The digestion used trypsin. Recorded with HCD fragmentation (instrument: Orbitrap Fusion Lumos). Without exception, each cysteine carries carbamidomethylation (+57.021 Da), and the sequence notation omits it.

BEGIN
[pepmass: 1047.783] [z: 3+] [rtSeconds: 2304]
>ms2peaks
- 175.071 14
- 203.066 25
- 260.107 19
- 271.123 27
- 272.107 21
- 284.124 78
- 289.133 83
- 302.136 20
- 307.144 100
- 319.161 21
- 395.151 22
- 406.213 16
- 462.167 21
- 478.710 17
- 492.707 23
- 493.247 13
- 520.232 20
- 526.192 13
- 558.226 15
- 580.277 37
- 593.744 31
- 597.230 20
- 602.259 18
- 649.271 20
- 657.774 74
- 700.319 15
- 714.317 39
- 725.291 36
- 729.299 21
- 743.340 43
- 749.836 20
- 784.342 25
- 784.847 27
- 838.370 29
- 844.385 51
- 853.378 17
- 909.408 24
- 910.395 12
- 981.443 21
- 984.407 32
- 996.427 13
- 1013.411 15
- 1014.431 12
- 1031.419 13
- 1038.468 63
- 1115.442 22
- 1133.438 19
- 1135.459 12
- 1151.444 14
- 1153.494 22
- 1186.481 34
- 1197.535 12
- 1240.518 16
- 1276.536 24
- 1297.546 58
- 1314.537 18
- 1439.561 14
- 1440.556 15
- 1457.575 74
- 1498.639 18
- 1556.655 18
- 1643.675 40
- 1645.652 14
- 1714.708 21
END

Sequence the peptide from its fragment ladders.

Precursor record: m/z 1047.783 | charge 3+ | neutral mass 3140.327 Da.

Beginning at water plus a proton (19.018), read the y ions from the C-terminus:
y2 307.144: +288.126 = a gap consistent with C(+57.02) + K
y3 406.213: +99.069 = V
y4 493.247: +87.034 = S
y5 580.277: +87.030 = S
y6 743.340: +163.063 = Y
y7 844.385: +101.045 = T
y8 981.443: +137.058 = H
y9 1038.468: +57.025 = G
y10 1153.494: +115.026 = D
y11 1240.518: +87.024 = S
y12 1297.546: +57.028 = G
y13 1457.575: +160.029 = C(+57.02)
y14 1556.655: +99.080 = V
y15 1643.675: +87.020 = S
y16 1714.708: +71.033 = A
From the final y ion to the full peptide (MH+): 1426.63 = an open gap

The b ions, taken from the N-terminus, build up from a proton (1.007):
b2 203.066: +202.059 = a gap consistent with A + M, or D + S
b3 302.136: +99.070 = V
b4 462.167: +160.031 = C(+57.02)
b ion 984.407: +522.240 = an open gap
b ion 1115.442: +131.035 = M
b ion 1186.481: +71.039 = A
b ion 1314.537: +128.056 = Q
b ion 1498.639: +184.102 = a gap consistent with A + L/I, or P + S

Given the precursor mass, the b ion at 1314.537 and the y ion at 1714.708 break bonds that are 113.10 apart: L/I

Partial sequence: {202.059}VC{522.240}MAQLASVCGSDGHTYSSV{288.126}. I and L are not distinguished.

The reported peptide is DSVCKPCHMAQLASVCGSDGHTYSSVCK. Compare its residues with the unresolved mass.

The gap of 202.059 is DS, calculated 202.059.
The gap of 522.240 is KPC(cam)H, calculated 522.237.
The gap of 288.126 is C(cam)K, calculated 288.126.
Its calculated mass is 3140.324 Da, and the precursor gives 3140.327.

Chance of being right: 0.99
Peak labels: a2 (175.071); b2 (203.066); int. VC (260.107); b3-H2O (284.124); y2-H2O (289.133); b3 (302.136); y2 (307.144); int. PCH (395.151); y3 (406.213); b4 (462.167); b8²⁺ (492.707); y4 (493.247); int. PCHM (526.192); b9²⁺ (558.226); y5 (580.277); b10²⁺ (593.744); int. PCHMA (597.230); y12²⁺ (649.271); b11²⁺ (657.774); b12²⁺ (714.317); int. PCHMAQ (725.291); y13²⁺ (729.299); y6 (743.340); b13²⁺ (749.836); b14-H2O²⁺ (784.342); b14-NH3²⁺ (784.847); y7 (844.385); y8 (981.443); b8 (984.407); y9 (1038.468); b9 (1115.442); y10 (1153.494); b10 (1186.481); y11 (1240.518); y23²⁺ (1276.536); y12 (1297.546); b11 (1314.537); y13-H2O (1439.561); y13-NH3 (1440.556); y13 (1457.575); b13 (1498.639); y14 (1556.655); y15 (1643.675); y16 (1714.708)